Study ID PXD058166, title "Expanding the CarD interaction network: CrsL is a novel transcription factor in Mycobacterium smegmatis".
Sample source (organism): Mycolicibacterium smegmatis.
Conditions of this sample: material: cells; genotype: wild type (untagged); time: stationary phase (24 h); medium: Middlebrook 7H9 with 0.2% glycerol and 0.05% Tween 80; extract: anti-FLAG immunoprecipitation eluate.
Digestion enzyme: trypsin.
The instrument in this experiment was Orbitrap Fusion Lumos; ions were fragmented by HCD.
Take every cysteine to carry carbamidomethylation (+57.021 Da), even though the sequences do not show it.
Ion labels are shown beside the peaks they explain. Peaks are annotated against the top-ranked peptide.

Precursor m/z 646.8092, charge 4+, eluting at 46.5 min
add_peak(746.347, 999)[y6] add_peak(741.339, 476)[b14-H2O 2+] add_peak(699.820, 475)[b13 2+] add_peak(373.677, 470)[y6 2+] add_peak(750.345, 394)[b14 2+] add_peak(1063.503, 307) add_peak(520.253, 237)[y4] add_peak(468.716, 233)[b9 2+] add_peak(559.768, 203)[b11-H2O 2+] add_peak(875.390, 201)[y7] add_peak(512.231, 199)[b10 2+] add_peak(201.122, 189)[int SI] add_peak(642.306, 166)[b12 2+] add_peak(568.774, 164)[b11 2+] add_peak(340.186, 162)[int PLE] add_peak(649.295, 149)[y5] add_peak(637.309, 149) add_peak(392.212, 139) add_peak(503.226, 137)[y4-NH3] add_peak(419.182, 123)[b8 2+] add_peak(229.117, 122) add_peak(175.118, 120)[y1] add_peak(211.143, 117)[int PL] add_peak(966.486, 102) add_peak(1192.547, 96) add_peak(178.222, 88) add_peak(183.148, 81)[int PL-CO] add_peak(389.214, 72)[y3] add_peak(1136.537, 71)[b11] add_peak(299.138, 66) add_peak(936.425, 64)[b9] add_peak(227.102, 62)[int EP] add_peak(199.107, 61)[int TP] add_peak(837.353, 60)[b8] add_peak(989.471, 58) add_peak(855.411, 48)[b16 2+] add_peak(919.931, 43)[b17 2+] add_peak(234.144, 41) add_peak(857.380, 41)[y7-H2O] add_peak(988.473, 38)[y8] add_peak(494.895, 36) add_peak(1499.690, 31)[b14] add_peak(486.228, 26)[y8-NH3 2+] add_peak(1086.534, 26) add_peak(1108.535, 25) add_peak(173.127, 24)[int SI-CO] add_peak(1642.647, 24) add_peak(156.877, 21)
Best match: ADRGDAHNVSIFDTPLEPEMVDR
How sure: secure
Elemental formula: C109H170N32O39S
Monoisotopic mass: 2583.2024 Da
Precursor mass error: +2.1 ppm
Backbone bonds with an ion: 14 of 22
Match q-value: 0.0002
Precursor neutral mass: 2583.208 Da